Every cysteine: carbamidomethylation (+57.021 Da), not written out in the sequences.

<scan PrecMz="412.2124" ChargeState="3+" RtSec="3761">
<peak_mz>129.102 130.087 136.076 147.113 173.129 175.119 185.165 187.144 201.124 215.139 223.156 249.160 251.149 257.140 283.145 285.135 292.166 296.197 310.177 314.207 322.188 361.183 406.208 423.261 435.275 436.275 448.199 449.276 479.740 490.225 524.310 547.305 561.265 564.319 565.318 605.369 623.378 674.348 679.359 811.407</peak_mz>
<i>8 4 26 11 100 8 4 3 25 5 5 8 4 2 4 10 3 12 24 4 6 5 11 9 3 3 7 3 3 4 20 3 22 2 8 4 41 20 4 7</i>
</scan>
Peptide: LYFHIAEGER
Match probability: 0.99
Elemental formula: C57H83N15O16; Calculated monoisotopic mass: 1233.6142 Da; Precursor mass error: +0.9 ppm; Share of listed intensity explained: 28%; Bonds covered: 7 of 9; Source protein: Transmembrane emp24 protein transport domain containing 9 (733126, Q1HPQ2); Position in protein: 22-31; Species: Bombyx mori; Cleavage: one end was not made by the enzyme; Order taken from the database: L1-Y2, G8-E9
Annotated peaks:
ion	m/z
y1	175.119
y3	361.183
y4	490.225
y5	561.265
y6	674.348
y7	811.407
y7++	406.208
y8++	479.740
a2	249.160
int HIA	322.188
int YFH	448.199
immonium Y	136.076

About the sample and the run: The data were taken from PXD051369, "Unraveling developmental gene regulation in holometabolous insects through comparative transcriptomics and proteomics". The sample is from Bombyx mori. Sample details: material: whole animal; time: pupa, day 3 post-pupation; stage: pupa. Proteins were cut into peptides with trypsin. How were the spectra acquired? On Orbitrap Exploris 480, using HCD.